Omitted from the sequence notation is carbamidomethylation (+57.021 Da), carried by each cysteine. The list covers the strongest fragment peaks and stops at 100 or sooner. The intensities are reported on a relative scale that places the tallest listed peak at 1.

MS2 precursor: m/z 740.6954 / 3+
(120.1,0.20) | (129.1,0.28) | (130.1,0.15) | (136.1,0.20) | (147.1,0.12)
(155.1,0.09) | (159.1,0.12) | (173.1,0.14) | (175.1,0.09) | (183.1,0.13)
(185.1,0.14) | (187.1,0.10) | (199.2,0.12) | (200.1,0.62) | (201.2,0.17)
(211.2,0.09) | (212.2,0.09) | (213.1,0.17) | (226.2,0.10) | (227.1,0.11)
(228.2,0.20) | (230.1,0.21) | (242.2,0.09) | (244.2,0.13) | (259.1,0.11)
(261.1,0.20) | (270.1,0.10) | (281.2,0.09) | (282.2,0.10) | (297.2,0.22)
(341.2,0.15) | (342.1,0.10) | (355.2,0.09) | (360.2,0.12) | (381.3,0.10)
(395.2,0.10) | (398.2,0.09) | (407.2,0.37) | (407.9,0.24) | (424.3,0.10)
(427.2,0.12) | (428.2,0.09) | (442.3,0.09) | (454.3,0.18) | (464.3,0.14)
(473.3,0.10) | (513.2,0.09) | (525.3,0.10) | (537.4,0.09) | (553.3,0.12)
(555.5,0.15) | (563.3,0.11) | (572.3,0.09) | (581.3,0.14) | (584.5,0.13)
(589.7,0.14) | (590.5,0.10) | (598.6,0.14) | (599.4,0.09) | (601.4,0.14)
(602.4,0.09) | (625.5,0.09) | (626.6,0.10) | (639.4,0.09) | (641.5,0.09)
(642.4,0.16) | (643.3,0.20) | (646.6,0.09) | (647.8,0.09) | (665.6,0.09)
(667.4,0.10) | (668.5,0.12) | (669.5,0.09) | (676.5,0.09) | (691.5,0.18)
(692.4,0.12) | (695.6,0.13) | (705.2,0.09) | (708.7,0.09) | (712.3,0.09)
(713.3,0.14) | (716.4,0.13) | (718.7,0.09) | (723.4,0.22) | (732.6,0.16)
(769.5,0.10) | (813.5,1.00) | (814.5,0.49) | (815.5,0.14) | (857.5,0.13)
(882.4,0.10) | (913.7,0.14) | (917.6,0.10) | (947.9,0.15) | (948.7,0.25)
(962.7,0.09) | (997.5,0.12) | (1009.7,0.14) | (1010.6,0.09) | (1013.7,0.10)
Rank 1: NLS[Phospho]LSGHVGFDSLPDQLVNK, 45%; alternatively NLSLS[Phospho]GHVGFDSLPDQLVNK, 45%; alternatively NLSLSGHVGFDS[Phospho]LPDQLVNK, 10%
The peaks do not settle the modification site.
From protein: Septin-11 (SEPTIN11, Q9NVA2); Position in protein: 15-34; Protein's organism: Homo sapiens; Observed mass: 2219.064 Da
Peak assignments (best match): 813.5 y7; 200.1 a2; 814.5 y7 13C; 407.2 y7^2; 297.2 b3-H3PO4; 120.1 imm F; 228.2 b2; 261.1 y2; 555.5 b11-H3PO4^2; 913.7 y17^2; 601.4 y5; 716.4 y6 or y13^2; 147.1 y1; 360.2 y3; 395.2 b3 or b7^2; 473.3 y4 or b9^2; 1013.7 y9; 647.8 b12^2

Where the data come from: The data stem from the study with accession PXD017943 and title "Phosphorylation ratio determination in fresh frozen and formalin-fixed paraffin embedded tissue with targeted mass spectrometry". Origin (species): Homo sapiens. Experimental condition: material: fresh frozen brain tissue; clinical group: normal brain. MS used: Orbitrap Fusion Lumos. Fragments were measured at unit resolution, so match them within 0.5 m/z.